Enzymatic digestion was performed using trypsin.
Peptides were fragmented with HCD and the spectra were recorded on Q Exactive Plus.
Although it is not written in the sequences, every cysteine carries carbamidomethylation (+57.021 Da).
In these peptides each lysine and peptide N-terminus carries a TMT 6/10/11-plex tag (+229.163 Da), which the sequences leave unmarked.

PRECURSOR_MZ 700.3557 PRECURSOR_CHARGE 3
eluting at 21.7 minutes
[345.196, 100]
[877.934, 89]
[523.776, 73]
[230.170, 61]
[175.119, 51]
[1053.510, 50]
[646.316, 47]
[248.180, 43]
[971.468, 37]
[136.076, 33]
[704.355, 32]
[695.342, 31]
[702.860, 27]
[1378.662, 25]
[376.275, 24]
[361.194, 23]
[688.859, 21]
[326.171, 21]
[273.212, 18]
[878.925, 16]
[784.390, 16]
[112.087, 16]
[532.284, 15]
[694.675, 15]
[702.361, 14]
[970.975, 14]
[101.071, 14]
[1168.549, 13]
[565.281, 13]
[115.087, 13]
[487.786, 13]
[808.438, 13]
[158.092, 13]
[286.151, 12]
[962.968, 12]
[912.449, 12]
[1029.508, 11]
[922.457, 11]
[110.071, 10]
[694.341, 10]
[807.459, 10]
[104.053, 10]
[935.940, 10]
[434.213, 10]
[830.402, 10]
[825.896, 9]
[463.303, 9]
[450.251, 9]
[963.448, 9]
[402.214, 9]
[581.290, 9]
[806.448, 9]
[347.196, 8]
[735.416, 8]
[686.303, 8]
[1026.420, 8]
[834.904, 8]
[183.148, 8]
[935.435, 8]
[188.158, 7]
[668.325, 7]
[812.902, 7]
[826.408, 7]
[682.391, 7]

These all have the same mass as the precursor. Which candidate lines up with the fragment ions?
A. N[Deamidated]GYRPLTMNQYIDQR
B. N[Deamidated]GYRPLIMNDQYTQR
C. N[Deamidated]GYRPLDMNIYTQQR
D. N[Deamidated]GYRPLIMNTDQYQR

Choose C, N[Deamidated]GYRPLDMNIYTQQR. The number of matched b and y ions is 10 for A, 11 for B, 19 for C and 9 for D.

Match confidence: 0.99
Peak annotations: 101.071 = Imm-Q; 104.053 = Imm-M; 112.087 = Imm-R-NH3; 136.076 = Imm-Y; 158.092 = y1-NH3; 175.119 = y1; 230.170 = intact tag; 286.151 = y2-NH3; 326.171 = int(PLD); 345.196 = b1; 361.194 = b4^2+; 402.214 = b2; 523.776 = b7^2+; 532.284 = y4; 565.281 = b3; 646.316 = b9^2+; 694.341 = prec-H2O^3+; 694.675 = prec-NH3^3+; 695.342 = y5; 702.860 = b10^2+; 704.355 = b4-NH3; 784.390 = b11^2+; 808.438 = y6; 825.896 = b12-H2O^2+; 826.408 = b12-NH3^2+; 834.904 = b12^2+; 877.934 = y14^2+; 922.457 = y7; 962.968 = b14^2+; 1029.508 = b7-NH3; 1053.510 = y8; 1168.549 = y9; 1378.662 = y11